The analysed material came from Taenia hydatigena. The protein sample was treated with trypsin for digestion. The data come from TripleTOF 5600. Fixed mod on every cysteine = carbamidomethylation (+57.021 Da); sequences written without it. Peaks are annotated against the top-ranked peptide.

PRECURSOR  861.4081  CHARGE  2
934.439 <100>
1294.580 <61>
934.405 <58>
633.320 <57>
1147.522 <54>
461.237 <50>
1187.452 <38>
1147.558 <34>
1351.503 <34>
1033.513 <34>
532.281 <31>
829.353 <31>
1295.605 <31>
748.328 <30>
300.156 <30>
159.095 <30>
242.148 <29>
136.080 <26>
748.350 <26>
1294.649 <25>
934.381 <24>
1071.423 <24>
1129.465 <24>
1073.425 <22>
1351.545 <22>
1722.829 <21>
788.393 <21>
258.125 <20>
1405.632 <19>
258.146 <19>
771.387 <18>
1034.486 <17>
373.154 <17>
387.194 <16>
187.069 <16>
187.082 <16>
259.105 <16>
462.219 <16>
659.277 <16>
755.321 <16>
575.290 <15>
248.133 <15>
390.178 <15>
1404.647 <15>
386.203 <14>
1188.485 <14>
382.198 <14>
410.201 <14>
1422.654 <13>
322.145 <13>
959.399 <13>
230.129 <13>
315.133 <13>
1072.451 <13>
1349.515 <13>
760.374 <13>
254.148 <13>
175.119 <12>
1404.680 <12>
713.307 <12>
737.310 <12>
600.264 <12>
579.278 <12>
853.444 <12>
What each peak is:
y8: 934.439
y11: 1294.580
y6: 633.320
y10: 1147.522
y4: 461.237
y9: 1033.513
y5: 532.281
b3: 300.156
y7: 748.350
b7: 788.393
y12-NH3: 1405.632
y2-H2O: 258.146
y3-NH3: 387.194
b2: 187.069
b5: 575.290
internal-QFN: 390.178
y12-H2O: 1404.647
y3-H2O: 386.203
b4-H2O: 410.201
y12: 1422.654
internal-GQE: 315.133
Interpretation: GEIQFNVWDTAGQEK - very strong, 99%
PTMs: none; Elemental formula: C76H112N20O26; Monoisotopic mass: 1720.8057 Da; Error: -2.3 ppm; Intensity explained: 42%; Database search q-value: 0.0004; Measured neutral mass: 1720.802 Da; Stretches of unproven order: G1-E2, G12-K15